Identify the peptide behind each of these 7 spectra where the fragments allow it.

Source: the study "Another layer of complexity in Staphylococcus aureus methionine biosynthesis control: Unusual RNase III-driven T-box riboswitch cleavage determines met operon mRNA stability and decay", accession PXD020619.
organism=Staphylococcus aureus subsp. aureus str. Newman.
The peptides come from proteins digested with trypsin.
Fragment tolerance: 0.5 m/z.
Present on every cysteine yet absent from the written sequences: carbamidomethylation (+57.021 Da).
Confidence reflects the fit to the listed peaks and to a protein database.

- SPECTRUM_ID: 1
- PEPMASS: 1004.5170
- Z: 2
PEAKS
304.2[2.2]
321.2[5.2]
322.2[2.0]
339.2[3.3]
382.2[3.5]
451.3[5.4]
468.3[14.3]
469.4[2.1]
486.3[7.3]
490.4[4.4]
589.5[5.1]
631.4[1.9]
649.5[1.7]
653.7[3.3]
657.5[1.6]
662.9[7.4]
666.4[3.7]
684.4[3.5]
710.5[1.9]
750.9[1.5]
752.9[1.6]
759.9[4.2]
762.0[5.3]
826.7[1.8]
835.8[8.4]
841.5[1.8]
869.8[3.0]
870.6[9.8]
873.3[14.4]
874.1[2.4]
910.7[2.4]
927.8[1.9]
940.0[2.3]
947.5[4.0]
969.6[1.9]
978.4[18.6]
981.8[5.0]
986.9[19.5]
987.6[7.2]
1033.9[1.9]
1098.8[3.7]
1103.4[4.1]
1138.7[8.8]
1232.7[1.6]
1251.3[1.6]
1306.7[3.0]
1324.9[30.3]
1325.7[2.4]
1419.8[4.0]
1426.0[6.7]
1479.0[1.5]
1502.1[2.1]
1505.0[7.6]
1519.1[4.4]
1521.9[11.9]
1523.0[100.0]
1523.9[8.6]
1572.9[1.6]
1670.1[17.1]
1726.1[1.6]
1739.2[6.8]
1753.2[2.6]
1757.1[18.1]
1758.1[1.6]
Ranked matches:
1. NHSFPTPEVEPAIVAYTK[Label:13C(6)15N(2)], probability 0.99
Modifications: a heavy SILAC label on K18
Elemental formula: C86[13C]6H138N20[15N]2O28
Calculated monoisotopic mass: 2007.0193 Da
Bond coverage: 12 of 17
Assigned peaks: 1523.0: y14, 1324.9: y12, 1757.1: y16, 1670.1: y15, 468.3: b4-H2O, 870.6: y8, 1138.7: b10, 1523.9: y14 M+1, 835.8: y15²⁺, 1505.0: y14-H2O, 662.9: y12²⁺, 486.3: b4, 1739.2: y16-H2O, 1426.0: y13, 762.0: y14²⁺, 321.2: b3-H2O, 589.5: y5, 1519.1: b14, 490.4: y4, 947.5: y17²⁺, 1419.8: b13, 666.4: b6-H2O, 1098.8: y10, 684.4: b6, 339.2: b3, 1306.7: b12, 1753.2: b16, 1325.7: y12 M+1, 910.7: b8, 1758.1: y16 M+1

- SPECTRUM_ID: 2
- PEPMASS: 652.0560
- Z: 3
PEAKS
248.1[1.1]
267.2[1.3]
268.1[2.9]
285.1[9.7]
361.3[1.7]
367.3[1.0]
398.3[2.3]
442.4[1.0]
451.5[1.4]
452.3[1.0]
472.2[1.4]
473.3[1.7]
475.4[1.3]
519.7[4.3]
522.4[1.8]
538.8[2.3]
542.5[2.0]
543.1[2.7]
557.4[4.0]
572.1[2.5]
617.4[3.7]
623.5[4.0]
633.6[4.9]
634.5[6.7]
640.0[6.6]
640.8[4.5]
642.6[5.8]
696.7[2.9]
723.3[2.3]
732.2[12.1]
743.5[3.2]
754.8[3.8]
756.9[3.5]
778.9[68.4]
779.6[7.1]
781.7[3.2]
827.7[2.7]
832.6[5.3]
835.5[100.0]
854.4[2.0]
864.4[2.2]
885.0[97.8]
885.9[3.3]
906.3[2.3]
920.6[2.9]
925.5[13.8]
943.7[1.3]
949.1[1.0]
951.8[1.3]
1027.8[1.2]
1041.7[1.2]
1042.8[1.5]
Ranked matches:
1. NAVLPILTASLLASDK[Label:13C(6)15N(2)]PSK[Label:13C(6)15N(2)], probability 0.90
Modifications: a heavy SILAC label on K16 and a heavy SILAC label on K19
Elemental formula: C75[13C]12H152N18[15N]4O27
Calculated monoisotopic mass: 1953.1481 Da
Bond coverage: 5 of 18
Assigned peaks: 835.5: y16²⁺, 885.0: y17²⁺, 778.9: y15²⁺, 285.1: b3, 617.4: y12²⁺, 268.1: b3-NH3, 920.6: y18²⁺, 398.3: b4

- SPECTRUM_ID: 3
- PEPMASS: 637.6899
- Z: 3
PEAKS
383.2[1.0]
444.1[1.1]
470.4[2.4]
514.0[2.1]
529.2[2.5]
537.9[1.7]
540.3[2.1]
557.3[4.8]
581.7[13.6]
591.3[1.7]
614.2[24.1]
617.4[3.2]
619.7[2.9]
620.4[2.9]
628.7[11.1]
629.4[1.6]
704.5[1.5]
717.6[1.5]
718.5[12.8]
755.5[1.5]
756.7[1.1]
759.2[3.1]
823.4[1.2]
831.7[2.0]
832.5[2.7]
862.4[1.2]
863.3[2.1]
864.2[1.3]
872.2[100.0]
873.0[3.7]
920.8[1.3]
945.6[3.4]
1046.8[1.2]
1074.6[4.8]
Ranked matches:
1. APPETFIEPNK[Label:13C(6)15N(2)]INTVPK[Label:13C(6)15N(2)], probability 0.70
Assigned peaks: 872.2: y15²⁺, 614.2: y16³⁺, 581.7: y15³⁺, 759.2: y13²⁺, 514.0: y9²⁺

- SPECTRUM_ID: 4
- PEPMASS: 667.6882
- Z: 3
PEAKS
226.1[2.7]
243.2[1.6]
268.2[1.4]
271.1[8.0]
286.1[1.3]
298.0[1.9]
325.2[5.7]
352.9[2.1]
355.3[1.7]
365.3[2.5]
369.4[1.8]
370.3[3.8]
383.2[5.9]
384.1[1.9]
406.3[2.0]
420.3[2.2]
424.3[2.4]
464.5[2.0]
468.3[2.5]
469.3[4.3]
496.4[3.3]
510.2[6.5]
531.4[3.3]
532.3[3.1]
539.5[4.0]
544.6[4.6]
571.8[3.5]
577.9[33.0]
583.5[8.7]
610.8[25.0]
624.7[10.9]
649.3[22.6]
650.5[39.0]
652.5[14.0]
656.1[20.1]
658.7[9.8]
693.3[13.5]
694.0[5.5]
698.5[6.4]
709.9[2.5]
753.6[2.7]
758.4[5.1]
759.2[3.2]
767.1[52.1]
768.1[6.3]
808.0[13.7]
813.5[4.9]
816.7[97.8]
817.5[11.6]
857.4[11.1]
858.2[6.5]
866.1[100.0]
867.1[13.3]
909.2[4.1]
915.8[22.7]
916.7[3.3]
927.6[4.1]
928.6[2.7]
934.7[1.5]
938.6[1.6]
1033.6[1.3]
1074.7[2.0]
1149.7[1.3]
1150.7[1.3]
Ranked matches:
1. GNVVVFHANK[Label:13C(6)15N(2)]NDDYVK[Label:13C(6)15N(2)]R[Label:13C(6)15N(4)], probability 0.99
Modifications: a heavy SILAC label on K10, a heavy SILAC label on K16 and a heavy SILAC label on R17
Elemental formula: C69[13C]18H135N19[15N]8O26
Calculated monoisotopic mass: 2000.0438 Da
Bond coverage: 13 of 16
Assigned peaks: 866.1: y14²⁺, 816.7: y13²⁺, 767.1: y12²⁺, 577.9: y14³⁺, 610.8: y15³⁺, 915.8: y15²⁺, 652.5: b12²⁺, 693.3: y11²⁺, 857.4: y14-H2O²⁺ or y14-NH3²⁺, 624.7: y10²⁺, 583.5: y4, 271.1: b3, 698.5: y5, 813.5: y6, 469.3: b5, 909.2: b16²⁺, 927.6: y7, 370.3: b4, 928.6: y7 M+1, 753.6: b7, 709.9: b13²⁺, 420.3: y3, 1074.7: b10, 938.6: b9

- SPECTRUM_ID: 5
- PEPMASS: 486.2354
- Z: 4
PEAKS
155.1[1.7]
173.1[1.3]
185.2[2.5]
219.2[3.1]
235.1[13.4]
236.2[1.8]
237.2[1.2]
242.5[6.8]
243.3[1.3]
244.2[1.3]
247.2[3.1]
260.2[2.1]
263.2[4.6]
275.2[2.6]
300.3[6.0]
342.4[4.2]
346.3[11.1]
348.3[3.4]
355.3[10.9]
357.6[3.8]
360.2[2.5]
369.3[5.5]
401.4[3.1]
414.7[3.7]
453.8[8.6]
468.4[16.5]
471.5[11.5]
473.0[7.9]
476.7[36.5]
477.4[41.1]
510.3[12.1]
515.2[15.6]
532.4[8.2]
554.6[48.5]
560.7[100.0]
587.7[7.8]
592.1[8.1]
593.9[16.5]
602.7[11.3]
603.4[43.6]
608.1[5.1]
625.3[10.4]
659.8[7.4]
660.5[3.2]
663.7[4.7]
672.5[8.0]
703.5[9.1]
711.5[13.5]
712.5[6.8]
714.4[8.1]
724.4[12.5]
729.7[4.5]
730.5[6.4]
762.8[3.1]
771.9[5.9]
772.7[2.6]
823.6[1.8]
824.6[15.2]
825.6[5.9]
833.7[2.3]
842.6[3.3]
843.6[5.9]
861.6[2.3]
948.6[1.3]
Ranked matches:
1. YVHHSLGEGTFDDYR[Label:13C(6)15N(4)]K[Label:13C(6)15N(2)], probability 0.99
Modifications: a heavy SILAC label on R15 and a heavy SILAC label on K16
Elemental formula: C74[13C]12H122N18[15N]6O27
Calculated monoisotopic mass: 1940.9136 Da
Bond coverage: 12 of 15
Assigned peaks: 560.7: y14³⁺, 603.4: y10²⁺, 593.9: y15³⁺, 515.2: y13³⁺, 235.1: a2, 510.3: y8²⁺, 703.5: y12²⁺, 532.4: b10-H2O²⁺, 714.4: y5, 672.5: b12²⁺, 659.8: y11²⁺, 300.3: y4²⁺, 771.9: y13²⁺, 369.3: b6²⁺, 263.2: b2, 729.7: b13²⁺, 861.6: y6, 155.1: y1

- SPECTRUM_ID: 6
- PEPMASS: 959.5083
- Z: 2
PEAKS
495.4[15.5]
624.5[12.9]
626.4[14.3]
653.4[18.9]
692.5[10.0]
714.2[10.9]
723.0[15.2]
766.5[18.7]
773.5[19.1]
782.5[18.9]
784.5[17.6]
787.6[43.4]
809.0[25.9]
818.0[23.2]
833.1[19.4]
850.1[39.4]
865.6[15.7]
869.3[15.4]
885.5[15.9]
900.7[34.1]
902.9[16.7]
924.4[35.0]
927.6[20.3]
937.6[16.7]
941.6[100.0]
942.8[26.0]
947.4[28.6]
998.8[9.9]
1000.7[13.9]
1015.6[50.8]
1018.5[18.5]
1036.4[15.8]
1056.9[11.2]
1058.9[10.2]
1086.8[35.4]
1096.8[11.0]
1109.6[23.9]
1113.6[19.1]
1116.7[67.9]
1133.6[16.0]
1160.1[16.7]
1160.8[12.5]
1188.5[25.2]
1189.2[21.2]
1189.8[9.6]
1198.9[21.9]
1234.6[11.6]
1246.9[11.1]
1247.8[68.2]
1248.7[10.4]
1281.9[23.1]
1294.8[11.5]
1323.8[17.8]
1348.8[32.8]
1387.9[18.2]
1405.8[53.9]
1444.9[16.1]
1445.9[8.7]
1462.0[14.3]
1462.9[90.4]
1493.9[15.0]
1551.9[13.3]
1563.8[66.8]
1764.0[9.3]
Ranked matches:
1. LGLATGGTMTDLYEQLVK[Label:13C(6)15N(2)], probability 0.99
Modifications: a heavy SILAC label on K18
Elemental formula: C78[13C]6H140N18[15N]2O28S
Calculated monoisotopic mass: 1917.0009 Da
Bond coverage: 13 of 17
Assigned peaks: 1462.9: y13, 1247.8: y10, 1116.7: y9, 1563.8: y14, 1405.8: y12, 1015.6: y8, 787.6: y6, 900.7: y7, 1348.8: y11, 818.0: y15²⁺, 1113.6: b12-H2O, 653.4: b8-H2O, 782.5: y14²⁺, 1018.5: b11, 784.5: b9-H2O, 1444.9: y13-H2O, 885.5: b10-H2O, 495.4: y4 or b6-H2O, 1551.9: b15, 624.5: y5, 1294.8: b13, 1248.7: y10 M+1, 1764.0: b17, 1445.9: y13-H2O M+1

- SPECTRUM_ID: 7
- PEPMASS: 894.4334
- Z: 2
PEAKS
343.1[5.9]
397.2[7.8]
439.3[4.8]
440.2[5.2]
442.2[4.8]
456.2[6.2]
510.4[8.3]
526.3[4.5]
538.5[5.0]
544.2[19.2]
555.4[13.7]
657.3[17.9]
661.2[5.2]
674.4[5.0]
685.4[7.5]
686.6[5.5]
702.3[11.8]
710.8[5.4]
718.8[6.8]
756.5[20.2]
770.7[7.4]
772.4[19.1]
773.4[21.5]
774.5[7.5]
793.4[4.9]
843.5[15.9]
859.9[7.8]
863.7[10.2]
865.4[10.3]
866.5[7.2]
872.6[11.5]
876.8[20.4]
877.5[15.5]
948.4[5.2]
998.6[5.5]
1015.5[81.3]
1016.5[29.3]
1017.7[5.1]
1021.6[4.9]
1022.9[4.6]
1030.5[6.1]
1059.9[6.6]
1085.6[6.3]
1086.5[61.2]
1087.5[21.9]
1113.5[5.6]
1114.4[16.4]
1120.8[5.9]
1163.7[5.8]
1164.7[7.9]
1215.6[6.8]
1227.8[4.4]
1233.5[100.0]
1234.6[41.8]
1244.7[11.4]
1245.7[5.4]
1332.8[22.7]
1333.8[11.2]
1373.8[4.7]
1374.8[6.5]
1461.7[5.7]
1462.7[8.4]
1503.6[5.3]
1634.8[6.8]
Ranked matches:
1. LNVEVFADGADIEEMK[Label:13C(6)15N(2)], probability 0.99
Modifications: a heavy SILAC label on K16
Elemental formula: C71[13C]6H122N16[15N]2O28S
Calculated monoisotopic mass: 1786.8539 Da
Bond coverage: 10 of 15
Assigned peaks: 1233.5: y11, 1015.5: y9, 1086.5: y10, 1234.6: y11 M+1, 1332.8: y12, 1087.5: y10 M+1, 773.4: b7, 756.5: b7-NH3, 544.2: y4, 772.4: y6, 657.3: y5, 843.5: y7, 555.4: b5, 702.3: b6, 1244.7: b12, 1333.8: y12 M+1, 397.2: y3-H2O, 774.5: b7 M+1, 685.4: b6-NH3, 1215.6: y11-H2O, 456.2: b4, 1461.7: y13, 1113.5: b11-H2O, 998.6: b10-H2O, 1245.7: b12 M+1, 538.5: b5-NH3, 674.4: a6, 439.3: b4-NH3, 1373.8: b13, 526.3: y4-H2O